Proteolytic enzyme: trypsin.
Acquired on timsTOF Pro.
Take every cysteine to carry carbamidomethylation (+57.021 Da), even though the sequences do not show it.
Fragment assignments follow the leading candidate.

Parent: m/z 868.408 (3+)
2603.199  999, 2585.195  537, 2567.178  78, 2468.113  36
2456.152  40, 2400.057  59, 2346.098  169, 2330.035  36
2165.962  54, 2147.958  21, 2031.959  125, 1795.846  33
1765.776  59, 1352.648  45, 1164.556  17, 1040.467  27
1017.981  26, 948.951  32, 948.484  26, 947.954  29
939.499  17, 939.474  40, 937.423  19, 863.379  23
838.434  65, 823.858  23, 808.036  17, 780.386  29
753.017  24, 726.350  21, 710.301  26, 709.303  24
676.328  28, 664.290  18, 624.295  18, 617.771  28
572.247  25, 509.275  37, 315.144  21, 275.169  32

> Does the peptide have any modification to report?
No reportable modification.

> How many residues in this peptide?
The peptide is 23 residues long.

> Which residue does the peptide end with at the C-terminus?
Lysine, written K.

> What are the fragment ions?
2603.199 (precursor), 2346.098 (y21), 2031.959 (y19), 838.434 (y8), 1765.776 (b15), 2400.057 (b21), 2165.962 (b19), 939.474 (y9), 2456.152 (y22-H2O), 509.275 (y5), 1795.846 (y17), 275.169 (y3), 947.954 (y18++), 676.328 (y13++), 617.771 (b10-H2O++), 572.247 (b4), 709.303 (b5), 823.858 (b14-H2O++), 2147.958 (b19-H2O), 937.423 (b7), 624.295 (y6), 1164.556 (y21-H2O++)

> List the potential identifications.
1. EQWQHVELSDSTSHTITDAYAGK - almost certain, 99%

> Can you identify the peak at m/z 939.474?
The ion y9 accounts for m/z 939.474: the last 9 residues (TITDAYAGK), charge 1+.

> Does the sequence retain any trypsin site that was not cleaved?
Missed cleavages: none.

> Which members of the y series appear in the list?
y3, y5, y6, y8, y9, y13, y17, y18, y19 and y21.

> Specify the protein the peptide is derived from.
Ciliary neurotrophic factor receptor subunit alpha (cntfr, A0A8D0AGX3, Sander lucioperca), residues 251 to 273.